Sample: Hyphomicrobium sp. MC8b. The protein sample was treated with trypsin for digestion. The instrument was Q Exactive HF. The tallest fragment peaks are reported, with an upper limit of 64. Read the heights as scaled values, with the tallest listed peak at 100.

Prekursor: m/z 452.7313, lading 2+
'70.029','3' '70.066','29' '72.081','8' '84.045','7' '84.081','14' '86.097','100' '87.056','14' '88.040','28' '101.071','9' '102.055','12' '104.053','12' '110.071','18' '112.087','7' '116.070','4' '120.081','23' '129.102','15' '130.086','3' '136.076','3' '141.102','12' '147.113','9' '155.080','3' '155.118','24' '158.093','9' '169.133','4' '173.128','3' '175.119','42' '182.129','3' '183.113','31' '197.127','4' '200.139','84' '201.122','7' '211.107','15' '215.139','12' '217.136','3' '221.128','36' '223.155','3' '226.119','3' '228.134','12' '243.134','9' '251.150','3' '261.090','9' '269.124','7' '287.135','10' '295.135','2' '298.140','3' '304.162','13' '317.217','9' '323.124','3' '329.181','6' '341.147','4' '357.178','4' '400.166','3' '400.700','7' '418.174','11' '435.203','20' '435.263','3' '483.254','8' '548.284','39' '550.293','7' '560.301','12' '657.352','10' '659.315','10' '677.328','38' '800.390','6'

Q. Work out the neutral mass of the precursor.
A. Taking the proton mass 1.00728 off the m/z and then multiplying by 2 gives 903.448 Da.

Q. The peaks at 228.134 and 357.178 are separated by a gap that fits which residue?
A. The spacing comes out at 129.044. That corresponds to glutamate (E), residue mass 129.043.

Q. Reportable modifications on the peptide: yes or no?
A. No reportable modification.

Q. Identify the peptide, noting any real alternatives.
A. NLEIMER [99%]

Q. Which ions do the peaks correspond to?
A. 86.10 (immonium L/I); 200.14 (a2); 175.12 (y1); 548.28 (y4); 677.33 (y5); 435.20 (y3); 211.11 (b2-NH3); 87.06 (a1); 304.16 (y2); 104.05 (immonium M); 228.13 (b2); 215.14 (internal LE-CO); 102.06 (immonium E); 418.17 (y3-NH3); 287.14 (y2-NH3); 659.32 (y5-H2O); 158.09 (y1-NH3); 243.13 (internal LE); 261.09 (internal ME); 112.09 (immonium R-NH3); 84.05 (immonium E-H2O); 329.18 (a3); 357.18 (b3)